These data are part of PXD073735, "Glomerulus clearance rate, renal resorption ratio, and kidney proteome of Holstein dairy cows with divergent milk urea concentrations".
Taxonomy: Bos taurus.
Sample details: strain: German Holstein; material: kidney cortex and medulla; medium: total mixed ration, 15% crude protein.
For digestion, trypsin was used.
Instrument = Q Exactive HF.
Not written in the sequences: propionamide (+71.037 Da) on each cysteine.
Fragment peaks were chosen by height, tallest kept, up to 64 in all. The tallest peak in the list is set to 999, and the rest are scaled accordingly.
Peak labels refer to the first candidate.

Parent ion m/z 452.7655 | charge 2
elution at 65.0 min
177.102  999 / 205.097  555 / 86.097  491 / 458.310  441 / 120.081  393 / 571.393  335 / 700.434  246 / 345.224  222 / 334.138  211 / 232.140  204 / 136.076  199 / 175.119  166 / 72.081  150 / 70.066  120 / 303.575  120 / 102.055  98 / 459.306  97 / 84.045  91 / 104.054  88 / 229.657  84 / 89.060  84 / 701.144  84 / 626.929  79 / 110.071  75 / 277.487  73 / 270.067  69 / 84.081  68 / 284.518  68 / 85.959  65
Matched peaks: 84.05 imm(E-H2O), 86.10 imm(L/I), 102.06 imm(E), 120.08 imm(F), 175.12 y(1), 177.10 a(2), 205.10 b(2), 229.66 y(4)^2+, 232.14 y(2), 334.14 b(3), 345.22 y(3), 458.31 y(4), 571.39 y(5), 700.43 y(6)
Candidate sequences:
1) GFEILLGR, probability 99%
Modifications: none | Elemental formula: C42H69N11O11 | Monoisotopic mass: 903.5178 Da | Share of listed intensity explained: 76% | Bond coverage: 6 of 7 | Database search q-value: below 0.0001 | Protein match: Acyl-CoA dehydrogenase family member 11 (ACAD10, A0A3Q1M516) | Protein positions: 627-634 | Precursor neutral mass: 903.516 Da